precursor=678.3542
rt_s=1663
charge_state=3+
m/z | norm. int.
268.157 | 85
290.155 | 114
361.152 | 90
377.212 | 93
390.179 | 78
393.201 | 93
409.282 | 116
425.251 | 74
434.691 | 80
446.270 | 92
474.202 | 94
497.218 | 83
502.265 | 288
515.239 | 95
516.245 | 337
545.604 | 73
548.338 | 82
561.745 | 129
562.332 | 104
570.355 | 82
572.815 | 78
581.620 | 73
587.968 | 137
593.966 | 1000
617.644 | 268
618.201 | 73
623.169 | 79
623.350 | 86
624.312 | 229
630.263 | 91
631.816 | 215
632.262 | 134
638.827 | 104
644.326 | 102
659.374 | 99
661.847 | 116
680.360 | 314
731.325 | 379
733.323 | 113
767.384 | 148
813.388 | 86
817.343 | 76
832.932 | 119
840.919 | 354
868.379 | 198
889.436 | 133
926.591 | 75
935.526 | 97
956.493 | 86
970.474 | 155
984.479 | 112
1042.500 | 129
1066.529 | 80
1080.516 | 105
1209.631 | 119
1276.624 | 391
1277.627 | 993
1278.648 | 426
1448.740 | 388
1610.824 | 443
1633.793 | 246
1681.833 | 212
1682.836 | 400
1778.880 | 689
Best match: AIAPAYGIPVVLHTDHC[Carbamidomethyl]AK (90%)
Modifications: carbamidomethylation on C17
Molecular formula: C92H145N25O25S
Theoretical neutral mass: 2032.0564 Da
Precursor error: -7.7 ppm
Explained intensity: 16%
Backbone bonds with an ion: 7 of 18
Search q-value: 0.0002
Source protein: Fructose-bisphosphate aldolase (PDIGIT_LOCUS13135, A0A9W4UQG6)
Position in protein: 96-114
Precursor neutral mass: 2032.041 Da
Order taken from the database: A1-P4, A5-I8, P9-V10, V11-L12, H16-K19
Fragment assignments: {"361.15": "y3-NH3", "434.69": "y7(2+)", "515.24": "y4", "630.26": "y5", "638.83": "y11(2+)", "731.33": "y6", "840.92": "y15(2+)", "868.38": "y7", "935.53": "b10-H2O", "1080.52": "y9", "1276.62": "y11"}

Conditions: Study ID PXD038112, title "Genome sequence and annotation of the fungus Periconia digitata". Sample: Periconia digitata. Recorded for this sample: strain: Y3 (CNCM I-4278); material: mycelium. Enzyme used for proteolysis: trypsin. Instrument used: timsTOF Pro.